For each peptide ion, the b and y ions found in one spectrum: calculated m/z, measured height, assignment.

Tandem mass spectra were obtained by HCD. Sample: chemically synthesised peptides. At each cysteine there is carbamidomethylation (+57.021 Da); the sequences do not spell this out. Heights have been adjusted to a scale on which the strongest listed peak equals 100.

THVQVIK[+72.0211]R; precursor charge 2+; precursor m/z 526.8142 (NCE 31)
951.5734/1 [y7],
878.5094/1 [b7],
814.5145/86 [y6],
715.4461/49 [y5],
587.3875/12 [y4],
565.3093/5 [b5],
488.3191/10 [y3],
476.2903/19 [y7++],
466.2408/9 [b4],
407.7609/1 [y6++],
375.2350/4 [y2],
338.1823/31 [b3],
239.1139/100 [b2],
175.1190/20 [y1]

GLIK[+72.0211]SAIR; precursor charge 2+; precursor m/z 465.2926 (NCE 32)
872.5564/1 [y7],
759.4723/59 [y6],
755.4662/1 [b7],
646.3882/100 [y5],
642.3821/1 [b6],
571.3450/1 [b5],
484.3130/2 [b4],
446.2722/81 [y4],
436.7818/2 [y7++],
380.2398/38 [y6++],
359.2401/11 [y3],
323.6978/10 [y5++],
288.2030/7 [y2],
284.1969/8 [b3],
223.6397/1 [y4++],
175.1190/20 [y1],
171.1128/29 [b2]

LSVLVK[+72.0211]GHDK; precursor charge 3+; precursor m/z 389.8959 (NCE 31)
868.4887/76 [y7],
755.4046/100 [y6],
656.3362/81 [y5],
527.7982/14 [y9++],
512.3442/1 [b5],
511.2875/2 [b9++],
484.2822/25 [y8++],
456.2201/53 [y4],
434.7480/65 [y7++],
413.2758/11 [b4],
399.1987/6 [y3],
378.2060/22 [y6++],
328.6718/8 [y5++],
300.1918/37 [b3],
262.1397/17 [y2],
228.6137/2 [y4++],
201.1234/53 [b2],
147.1128/86 [y1]

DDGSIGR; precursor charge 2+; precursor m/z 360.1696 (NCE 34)
345.2245/45 [y3],
232.1404/9 [y2],
231.0612/16 [b2],
175.1190/100 [y1]

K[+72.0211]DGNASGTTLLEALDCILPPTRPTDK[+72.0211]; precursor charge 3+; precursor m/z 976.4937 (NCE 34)
1130.5688/27 [b11],
1017.4847/23 [b10],
904.4007/12 [b9],
886.4629/6 [y7],
803.3530/5 [b8],
645.2839/6 [b6],
565.7880/18 [b11++],
558.2518/46 [b5],
509.2460/5 [b10++],
487.2147/33 [b4],
373.1718/34 [b3],
316.1503/100 [b2],
219.1339/8 [y1],
110.0706/11 [y1++]

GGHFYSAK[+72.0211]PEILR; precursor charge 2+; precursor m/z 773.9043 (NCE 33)
1295.6995/61 [y10],
1148.6310/95 [y9],
985.5677/61 [y8],
920.4261/6 [b8],
898.5356/22 [y7],
827.4985/17 [y6],
720.3100/4 [b7],
716.8828/4 [y11++],
649.2729/5 [b6],
627.3824/34 [y5],
562.2408/11 [b5],
401.2871/8 [y3],
399.1775/32 [b4],
288.2030/4 [y2],
252.1091/100 [b3],
175.1190/32 [y1]